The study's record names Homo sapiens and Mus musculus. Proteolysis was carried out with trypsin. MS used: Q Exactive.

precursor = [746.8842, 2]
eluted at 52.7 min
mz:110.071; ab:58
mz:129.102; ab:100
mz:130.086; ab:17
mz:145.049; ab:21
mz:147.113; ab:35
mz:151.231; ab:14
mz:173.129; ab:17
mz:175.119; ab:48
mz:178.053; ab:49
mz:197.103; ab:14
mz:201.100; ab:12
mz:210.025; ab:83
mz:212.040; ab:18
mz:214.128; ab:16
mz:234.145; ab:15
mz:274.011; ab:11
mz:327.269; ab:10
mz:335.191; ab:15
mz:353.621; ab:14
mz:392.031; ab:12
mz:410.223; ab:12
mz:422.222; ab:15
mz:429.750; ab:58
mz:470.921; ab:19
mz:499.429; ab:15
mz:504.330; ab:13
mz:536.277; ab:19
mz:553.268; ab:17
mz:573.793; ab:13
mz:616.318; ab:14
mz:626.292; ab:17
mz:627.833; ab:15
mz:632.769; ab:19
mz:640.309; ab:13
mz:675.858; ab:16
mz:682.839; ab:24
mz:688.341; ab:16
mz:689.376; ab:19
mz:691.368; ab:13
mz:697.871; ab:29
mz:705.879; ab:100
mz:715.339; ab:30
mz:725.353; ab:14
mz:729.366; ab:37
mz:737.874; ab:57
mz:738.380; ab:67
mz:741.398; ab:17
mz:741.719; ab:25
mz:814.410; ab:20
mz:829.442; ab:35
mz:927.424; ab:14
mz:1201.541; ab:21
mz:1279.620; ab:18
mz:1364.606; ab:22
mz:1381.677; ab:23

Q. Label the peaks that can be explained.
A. y1 +K = 147.11, y2 +S = 234.15, y3 +T = 335.19, y4 +S = 422.22, y5 +M = 553.27, y11 = 1279.62, b2 +GR = 214.13, b9++ = 536.28, y1-H2O = 129.10, y1-NH3 = 130.09, b2-NH3 = 197.10, prec-H2O++ = 737.87, prec-NH3++ = 738.38

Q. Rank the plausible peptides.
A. GRPC(+57.02)KIVEMSTSK [very strong, 99%]

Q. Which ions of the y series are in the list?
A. y1, y2, y3, y4, y5 and y11.

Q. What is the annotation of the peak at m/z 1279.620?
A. The ion y11 gives the peak at m/z 1279.620; it corresponds to the last 11 residues (PCKIVEMSTSK), charge 1+.